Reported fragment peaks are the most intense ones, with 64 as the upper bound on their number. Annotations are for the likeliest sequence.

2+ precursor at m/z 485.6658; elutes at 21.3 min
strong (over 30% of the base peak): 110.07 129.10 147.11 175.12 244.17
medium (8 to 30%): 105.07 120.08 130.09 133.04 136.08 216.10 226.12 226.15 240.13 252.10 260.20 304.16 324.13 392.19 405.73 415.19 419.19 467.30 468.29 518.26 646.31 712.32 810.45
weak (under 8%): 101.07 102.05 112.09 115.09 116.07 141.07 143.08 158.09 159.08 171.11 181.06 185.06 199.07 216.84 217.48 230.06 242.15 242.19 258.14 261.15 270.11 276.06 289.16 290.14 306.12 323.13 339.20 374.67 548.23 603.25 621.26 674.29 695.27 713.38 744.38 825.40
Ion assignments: imm E at 102.05, imm R-NH3 at 112.09, a1 at 133.04, y1-NH3 at 158.09, y1 at 175.12, b2 at 276.06, y2 at 304.16, y3 at 419.19, y4 at 548.23, y5 at 695.27
Putative IDs:
* C[Carbamidomethyl]DM[Oxidation]EDER: 90%
PTMs: carbamidomethylation on C1 and oxidation on M3
Elemental formula: C34H55N11O18S2
Theoretical neutral mass: 969.3168 Da
Precursor mass error: +0.3 ppm
Backbone bonds with an ion: 5 of 6
Order not shown by the fragments: C1-D2

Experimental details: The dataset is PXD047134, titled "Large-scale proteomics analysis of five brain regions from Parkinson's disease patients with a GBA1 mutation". The sample was taken from Homo sapiens. Sample details: material: brain tissue; clinical group: idiopathic Parkinson's disease. enzyme=trypsin. Acquired on Q Exactive HF with HCD.